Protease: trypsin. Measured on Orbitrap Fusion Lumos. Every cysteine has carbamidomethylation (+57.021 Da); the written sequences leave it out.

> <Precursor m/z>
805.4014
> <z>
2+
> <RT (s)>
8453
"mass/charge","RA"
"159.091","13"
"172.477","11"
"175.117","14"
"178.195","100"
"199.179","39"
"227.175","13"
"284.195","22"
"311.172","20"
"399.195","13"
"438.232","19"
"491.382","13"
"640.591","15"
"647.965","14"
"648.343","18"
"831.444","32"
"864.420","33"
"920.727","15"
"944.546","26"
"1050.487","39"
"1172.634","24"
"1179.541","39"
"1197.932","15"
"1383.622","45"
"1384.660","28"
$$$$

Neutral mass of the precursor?
M = (m/z − 1.00728) × 2 = 1608.788 Da.

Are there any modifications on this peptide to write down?
None.

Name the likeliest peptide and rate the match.
LLGFEWTDLSSWR
Certainty: very high
Also possible: -

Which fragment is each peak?
immonium W (159.091); y1 (175.117); a2 (199.179); b2 (227.175); b3 (284.195); y5 (648.343); y7 (864.420); y8 (1050.487); y9 (1179.541); y11 (1383.622)

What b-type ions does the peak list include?
b2 and b3.

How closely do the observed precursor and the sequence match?
Computed m/z 805.4041, giving -3.3 ppm error.

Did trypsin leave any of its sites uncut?
None present.

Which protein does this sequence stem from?
Vitamin K-dependent gamma-carboxylase (GGCX, P38435), residues 37 to 49.